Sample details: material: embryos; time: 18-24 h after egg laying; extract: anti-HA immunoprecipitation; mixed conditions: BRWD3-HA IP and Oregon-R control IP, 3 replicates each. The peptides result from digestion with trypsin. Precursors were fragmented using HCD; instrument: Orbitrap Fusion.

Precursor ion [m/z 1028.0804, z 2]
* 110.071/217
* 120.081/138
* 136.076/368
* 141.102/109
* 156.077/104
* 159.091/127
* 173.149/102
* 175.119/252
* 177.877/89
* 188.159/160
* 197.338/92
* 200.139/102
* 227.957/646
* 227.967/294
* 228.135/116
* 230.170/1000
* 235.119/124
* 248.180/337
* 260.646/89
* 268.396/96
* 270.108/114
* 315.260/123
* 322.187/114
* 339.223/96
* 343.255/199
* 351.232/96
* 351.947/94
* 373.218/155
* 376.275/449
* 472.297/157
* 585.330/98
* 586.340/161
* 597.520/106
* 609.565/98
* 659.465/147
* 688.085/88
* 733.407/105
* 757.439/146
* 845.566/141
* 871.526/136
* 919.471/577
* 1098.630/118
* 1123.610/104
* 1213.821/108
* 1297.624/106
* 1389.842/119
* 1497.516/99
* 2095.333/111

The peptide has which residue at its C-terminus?
The residue is lysine (K).

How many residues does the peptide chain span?
15 residues long.

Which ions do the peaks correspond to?
376.275 = y1, 659.465 = y4, 845.566 = y6, 343.255 = b1, 472.297 = b2, 586.340 = b4, 733.407 = b5, 919.471 = b7, 1297.624 = b10, 315.260 = a1, 120.081 = imm(F), 136.076 = imm(Y), 230.170 = cleaved tag

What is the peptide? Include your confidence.
(+229.16)-LEGGFADYQSVAVIK(+229.16)
Est. probability: 0.99

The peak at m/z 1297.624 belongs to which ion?
The ion b10 accounts for m/z 1297.624: the first 10 residues (LEGGFADYQS), charge 1+.

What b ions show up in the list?
b1, b2, b4, b5, b7 and b10.

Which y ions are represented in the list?
y1, y4 and y6.